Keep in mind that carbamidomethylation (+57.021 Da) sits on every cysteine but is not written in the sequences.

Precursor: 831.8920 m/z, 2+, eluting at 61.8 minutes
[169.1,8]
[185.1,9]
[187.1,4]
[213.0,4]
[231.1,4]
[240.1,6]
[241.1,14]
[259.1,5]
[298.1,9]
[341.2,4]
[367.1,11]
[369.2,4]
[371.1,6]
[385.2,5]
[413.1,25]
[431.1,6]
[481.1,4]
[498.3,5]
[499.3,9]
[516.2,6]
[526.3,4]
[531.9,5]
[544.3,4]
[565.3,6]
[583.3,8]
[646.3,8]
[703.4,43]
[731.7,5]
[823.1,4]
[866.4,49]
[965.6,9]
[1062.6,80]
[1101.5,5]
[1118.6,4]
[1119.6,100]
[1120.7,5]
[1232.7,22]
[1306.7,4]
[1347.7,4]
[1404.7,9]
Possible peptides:
* EEGDLGPVYGFQWR[Label:13C(6)15N(4)] - 0.99
Modified residues: a heavy SILAC label on R14
Formula: C70[13C]6H105N15[15N]4O23
Theoretical neutral mass: 1661.7713 Da
Error: -1.1 ppm
Share of listed intensity explained: 86%
Cleavages seen: 12 of 13
Protein: Thymidylate synthase (TYMS, P04818)
Location: 127-140
Organism: Homo sapiens
Observed mass: 1661.769 Da
Order not fixed by the main ion series: none
Peak identities:
y9	1119.6
y8	1062.6
y6	866.4
y5	703.4
b4-H2O	413.1
y10	1232.7
b2-H2O	241.1
y1	185.1
y3	499.3
y12	1404.7
b3-H2O	298.1
y7	965.6
y4	646.3
b6-H2O	583.3
y2	371.1
a5	516.2
b4	431.1
b2	259.1
y8 2+	531.9
y9-H2O	1101.5
y9 iso1	1120.7
a2	231.1
y11	1347.7
b5-H2O	526.3
parent-H2O 2+	823.1
b5	544.3

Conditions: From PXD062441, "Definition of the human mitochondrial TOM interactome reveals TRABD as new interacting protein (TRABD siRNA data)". Sample source (organism): Homo sapiens. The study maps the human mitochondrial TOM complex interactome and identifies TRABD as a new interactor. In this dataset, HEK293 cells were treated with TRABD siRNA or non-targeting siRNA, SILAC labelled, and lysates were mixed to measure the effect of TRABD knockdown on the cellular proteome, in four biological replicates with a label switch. Experimental condition: strain: HEK293 Flp-In T-REx; material: whole cell lysate; medium: SILAC DMEM high glucose with 10% dialyzed FBS; time: 72 h after siRNA transfection; silac mix: TRABD siRNA versus non-targeting siRNA. Protein digestion was performed with trypsin. Instrument: Orbitrap Ascend; fragmentation: HCD. Fragments were measured at unit resolution, so match them within 0.5 m/z.